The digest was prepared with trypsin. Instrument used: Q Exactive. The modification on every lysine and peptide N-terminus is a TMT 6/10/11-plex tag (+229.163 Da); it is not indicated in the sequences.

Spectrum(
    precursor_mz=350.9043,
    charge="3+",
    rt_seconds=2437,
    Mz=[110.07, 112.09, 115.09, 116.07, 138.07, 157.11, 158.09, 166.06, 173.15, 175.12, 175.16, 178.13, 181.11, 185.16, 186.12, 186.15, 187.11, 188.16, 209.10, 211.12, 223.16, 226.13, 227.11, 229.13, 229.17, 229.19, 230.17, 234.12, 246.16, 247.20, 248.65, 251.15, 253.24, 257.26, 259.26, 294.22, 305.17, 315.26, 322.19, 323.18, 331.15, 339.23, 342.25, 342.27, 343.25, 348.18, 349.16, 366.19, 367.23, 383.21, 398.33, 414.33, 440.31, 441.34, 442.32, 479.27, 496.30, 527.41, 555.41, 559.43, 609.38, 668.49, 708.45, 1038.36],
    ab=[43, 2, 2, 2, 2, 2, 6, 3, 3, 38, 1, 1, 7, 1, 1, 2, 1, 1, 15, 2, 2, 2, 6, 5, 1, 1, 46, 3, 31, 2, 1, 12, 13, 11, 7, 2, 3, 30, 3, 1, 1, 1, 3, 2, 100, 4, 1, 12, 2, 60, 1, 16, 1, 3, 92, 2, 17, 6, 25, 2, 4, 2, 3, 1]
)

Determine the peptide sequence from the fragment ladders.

The 3+ precursor ion, m/z 350.9043, has neutral mass 1049.691 Da.

y series, C-terminal end first, starting from the mass of water plus a proton (19.018):
y1 175.12: +156.10 = R
y2 246.16: +71.04 = A
y3 383.21: +137.05 = H
y4 496.30: +113.09 = L/I
y5 609.38: +113.08 = L/I
y6 708.45: +99.07 = V
Between the last y ion and the whole peptide (MH+): 342.25 = L/I with the terminal +229.16

Beginning at a proton (1.007), read the b ions from the N-terminus:
b1 343.25: +342.24 = L/I with the terminal +229.16
b2 442.32: +99.07 = V
b3 555.41: +113.09 = L/I
b4 668.49: +113.08 = L/I
(MH+ - H2O) less the final b ion: 364.20 = residues left unassigned

Peptide match LVLLHAR; calc. mass 1049.691 Da. Telling L from I takes more than these masses.

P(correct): 99%
Fragment ions:
- y1, 175.12
- y2, 246.16
- y3, 383.21
- y4, 496.30
- y4++, 248.65
- y5, 609.38
- y6, 708.45
- b1, 343.25
- b2, 442.32
- b3, 555.41
- b4, 668.49
- y1-H2O, 157.11
- y1-NH3, 158.09
- y2-NH3, 229.13
- y3-NH3, 366.19
- y4-NH3, 479.27
- a1, 315.26
- a2, 414.33
- a3, 527.41
- internal HA-CO, 181.11
- internal HA, 209.10
- internal LH-CO, 223.16
- internal LH, 251.15
- internal LHA, 322.19
- imm H, 110.07
- imm R-NH3, 112.09
- cleaved tag, 230.17